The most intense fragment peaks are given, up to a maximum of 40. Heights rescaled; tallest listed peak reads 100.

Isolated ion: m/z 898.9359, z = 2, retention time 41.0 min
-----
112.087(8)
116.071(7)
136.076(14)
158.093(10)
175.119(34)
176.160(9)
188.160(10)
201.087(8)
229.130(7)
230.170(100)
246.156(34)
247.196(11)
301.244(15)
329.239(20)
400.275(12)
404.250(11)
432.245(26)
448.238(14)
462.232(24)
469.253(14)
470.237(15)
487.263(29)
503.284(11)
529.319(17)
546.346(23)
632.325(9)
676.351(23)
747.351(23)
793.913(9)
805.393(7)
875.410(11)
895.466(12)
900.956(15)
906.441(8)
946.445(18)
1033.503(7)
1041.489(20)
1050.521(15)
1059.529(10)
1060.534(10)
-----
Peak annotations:
- imm R-NH3, 112.087
- imm Y, 136.076
- y1-NH3, 158.093
- y1, 175.119
- y2-NH3, 229.130
- tag ion, 230.170
- y2, 246.156
- a1, 404.250
- b1, 432.245
- b2, 503.284
- b3, 632.325
- b4, 747.351
- b5, 875.410
- b6, 946.445
- y9-NH3, 1033.503
- y9, 1050.521
- b7, 1059.529
- b7+i, 1060.534
Suggested sequence: (tmt)-W(ox)AEDQALYAEEAR
P(correct): 0.90
Mods: a TMT 6/10/11-plex tag on the N-terminus and oxidation on W1
Chemical formula: C76[13C]4H118N19[15N]O27
Theoretical neutral mass: 1795.8580 Da
Precursor error: -0.4 ppm
Matched intensity: 52%
Bonds covered: 9 of 12
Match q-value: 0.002
From protein: Synemin (Synm, Q70IV5)
Protein positions: 53-65
Protein's organism: Mus musculus
Observed mass: 1795.857 Da

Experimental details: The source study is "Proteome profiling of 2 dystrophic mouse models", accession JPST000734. This sample is of Mus musculus origin. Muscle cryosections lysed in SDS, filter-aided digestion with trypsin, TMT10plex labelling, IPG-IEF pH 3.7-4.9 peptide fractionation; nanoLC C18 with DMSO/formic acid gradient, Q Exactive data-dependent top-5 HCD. Sample details: strain: C57BL/6 background; material: tibialis anterior muscle; health: mixed: healthy and Duchenne muscular dystrophy models; multiplexed genotypes: wild type, mdx, mdx52 (3 mice each); fraction: IEF fraction 14. The proteins had been digested by trypsin. For these measurements the instrument was Q Exactive and fragmentation was done by HCD.